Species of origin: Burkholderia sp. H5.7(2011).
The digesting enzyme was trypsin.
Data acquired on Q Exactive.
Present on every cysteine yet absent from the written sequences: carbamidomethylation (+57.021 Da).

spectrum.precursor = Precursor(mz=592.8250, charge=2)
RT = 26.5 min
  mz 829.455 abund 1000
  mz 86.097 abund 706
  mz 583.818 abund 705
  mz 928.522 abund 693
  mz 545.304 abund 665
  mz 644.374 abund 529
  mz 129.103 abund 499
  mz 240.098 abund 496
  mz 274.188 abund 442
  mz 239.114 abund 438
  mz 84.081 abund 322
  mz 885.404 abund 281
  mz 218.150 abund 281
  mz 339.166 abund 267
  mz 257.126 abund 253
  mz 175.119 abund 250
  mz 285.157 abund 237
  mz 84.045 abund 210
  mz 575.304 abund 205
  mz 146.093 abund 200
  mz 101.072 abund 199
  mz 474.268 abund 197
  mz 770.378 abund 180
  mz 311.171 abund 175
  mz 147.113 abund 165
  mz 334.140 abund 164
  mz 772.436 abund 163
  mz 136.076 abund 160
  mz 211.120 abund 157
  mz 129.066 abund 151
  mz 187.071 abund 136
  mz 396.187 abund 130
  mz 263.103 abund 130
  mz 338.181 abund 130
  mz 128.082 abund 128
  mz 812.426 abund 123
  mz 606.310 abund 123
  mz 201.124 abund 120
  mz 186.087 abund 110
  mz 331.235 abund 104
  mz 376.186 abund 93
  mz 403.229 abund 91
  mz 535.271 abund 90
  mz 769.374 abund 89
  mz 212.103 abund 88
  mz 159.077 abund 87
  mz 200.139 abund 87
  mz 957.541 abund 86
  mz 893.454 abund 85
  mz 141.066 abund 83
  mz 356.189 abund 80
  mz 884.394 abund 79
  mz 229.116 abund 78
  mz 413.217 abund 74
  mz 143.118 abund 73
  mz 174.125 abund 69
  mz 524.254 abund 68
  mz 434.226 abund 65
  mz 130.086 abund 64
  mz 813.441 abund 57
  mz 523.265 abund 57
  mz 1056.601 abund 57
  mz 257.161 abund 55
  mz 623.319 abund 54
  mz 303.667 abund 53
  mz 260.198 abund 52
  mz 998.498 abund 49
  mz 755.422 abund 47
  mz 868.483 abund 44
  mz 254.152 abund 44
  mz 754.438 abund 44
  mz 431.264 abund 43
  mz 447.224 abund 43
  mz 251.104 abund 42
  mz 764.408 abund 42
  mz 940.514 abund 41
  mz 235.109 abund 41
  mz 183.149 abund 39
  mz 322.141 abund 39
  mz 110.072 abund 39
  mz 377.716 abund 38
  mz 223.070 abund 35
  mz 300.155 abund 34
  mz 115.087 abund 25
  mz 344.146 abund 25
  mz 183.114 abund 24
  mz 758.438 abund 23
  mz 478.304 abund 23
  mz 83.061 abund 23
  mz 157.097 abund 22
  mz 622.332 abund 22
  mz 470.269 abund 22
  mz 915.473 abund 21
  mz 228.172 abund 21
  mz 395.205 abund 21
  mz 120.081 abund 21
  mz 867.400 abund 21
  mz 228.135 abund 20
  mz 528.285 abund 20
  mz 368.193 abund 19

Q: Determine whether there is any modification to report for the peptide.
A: No modification to report.

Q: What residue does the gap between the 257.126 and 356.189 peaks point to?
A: Subtraction gives 99.063, which matches the residue mass of valine (V) (99.068).

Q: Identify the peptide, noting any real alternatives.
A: QQVGQVAAEVR
Posterior probability: 0.99

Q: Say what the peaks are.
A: imm. E-H2O at 84.05, a1 at 101.07, int VG-CO at 129.10, int VG at 157.10, y1 at 175.12, int GQ at 186.09, int QV-CO at 200.14, int QV at 228.14, b2-H2O at 239.11, b2-NH3 at 240.10, b2 at 257.13, y2-NH3 at 257.16, y2 at 274.19, int QVG at 285.16, b3-H2O at 338.18, b3-NH3 at 339.17, b3 at 356.19, y7-H2O^2 at 377.72, b4-H2O at 395.21, b4-NH3 at 396.19, y3 at 403.23, b4 at 413.22, y4 at 474.27, b5-H2O at 523.27, y5 at 545.30, p-H2O^2 at 583.82, b6-H2O at 622.33, b6-NH3 at 623.32, y6 at 644.37, b8-H2O at 764.41, y7 at 772.44, y8-NH3 at 812.43, y8 at 829.46, b9-H2O at 893.45, y9 at 928.52
Likely interfering peptide: ADIDYATSEAK (2+), giving y1 at 147.11, b2 at 187.07, y2 at 218.15, b3 at 300.16, y4 at 434.23, y5 at 535.27, y6 at 606.31, y7 at 769.37